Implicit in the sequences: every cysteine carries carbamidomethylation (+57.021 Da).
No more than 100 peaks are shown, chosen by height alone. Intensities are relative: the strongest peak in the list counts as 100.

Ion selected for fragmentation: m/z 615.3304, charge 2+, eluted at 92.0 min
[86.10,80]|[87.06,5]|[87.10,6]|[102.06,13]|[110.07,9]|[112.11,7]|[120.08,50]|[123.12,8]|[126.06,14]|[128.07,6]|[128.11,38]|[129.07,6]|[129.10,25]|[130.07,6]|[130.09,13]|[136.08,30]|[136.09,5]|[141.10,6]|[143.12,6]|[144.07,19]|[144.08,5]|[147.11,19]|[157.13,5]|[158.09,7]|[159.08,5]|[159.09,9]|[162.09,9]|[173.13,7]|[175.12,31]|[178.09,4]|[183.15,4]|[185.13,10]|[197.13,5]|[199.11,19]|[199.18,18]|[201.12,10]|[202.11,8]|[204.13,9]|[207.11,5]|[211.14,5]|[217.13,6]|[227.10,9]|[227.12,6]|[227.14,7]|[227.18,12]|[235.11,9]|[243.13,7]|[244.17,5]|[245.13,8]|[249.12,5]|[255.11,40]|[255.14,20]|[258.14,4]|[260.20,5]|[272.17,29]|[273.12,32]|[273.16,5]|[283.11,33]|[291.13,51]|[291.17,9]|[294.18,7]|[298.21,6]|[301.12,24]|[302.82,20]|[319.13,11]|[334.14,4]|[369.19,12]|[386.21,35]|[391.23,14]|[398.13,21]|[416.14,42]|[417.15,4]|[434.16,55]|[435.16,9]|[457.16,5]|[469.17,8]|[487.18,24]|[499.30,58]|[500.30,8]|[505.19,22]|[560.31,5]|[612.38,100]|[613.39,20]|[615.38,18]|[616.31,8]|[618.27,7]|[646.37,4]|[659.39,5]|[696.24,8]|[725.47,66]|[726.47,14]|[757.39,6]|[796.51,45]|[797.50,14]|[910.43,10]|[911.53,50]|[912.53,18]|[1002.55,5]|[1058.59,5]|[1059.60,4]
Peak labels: y1 (175.12) | y2 (272.17) | y3 (386.21) | y4 (499.30) | y5 (612.38) | y6 (725.47) | y7 (796.51) | y8 (911.53) | y9 (1058.59) | b2 (319.13) | b3 (434.16) | b4 (505.19) | b5 (618.27) | y1-NH3 (158.09) | y2-NH3 (255.14) | y3-NH3 (369.19) | b2-H2O (301.12) | b3-H2O (416.14) | b4-H2O (487.18) | a1 (144.07) | a2 (291.13) | internal AL-CO (157.13) | internal AL (185.13) | internal LL-CO (199.18) | internal LL (227.18) | internal ALL (298.21) | internal FDA (334.14) | L/I immonium (86.10) | N immonium (87.06) | E immonium (102.06) | F immonium (120.08) | L/I immonium isotope (87.10) | b3-H2O isotope (417.15) | b3 isotope (435.16) | y4 isotope (500.30) | y6 isotope (726.47) | y9 isotope (1059.60)
Peptide: (+42.01)-EFDALLINPR (favoured)
Observed mass: 1228.646 Da

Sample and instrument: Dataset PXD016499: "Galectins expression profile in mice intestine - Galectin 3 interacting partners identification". In terms of species, the sample is from Mus musculus. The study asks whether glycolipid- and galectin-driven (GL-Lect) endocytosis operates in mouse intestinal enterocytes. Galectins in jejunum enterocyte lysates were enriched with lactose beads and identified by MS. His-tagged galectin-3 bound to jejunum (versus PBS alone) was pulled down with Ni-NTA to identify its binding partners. The sample: strain: C57BL/6; material: jejunum enterocytes. The proteins had been digested by trypsin. Fragmentation = HCD.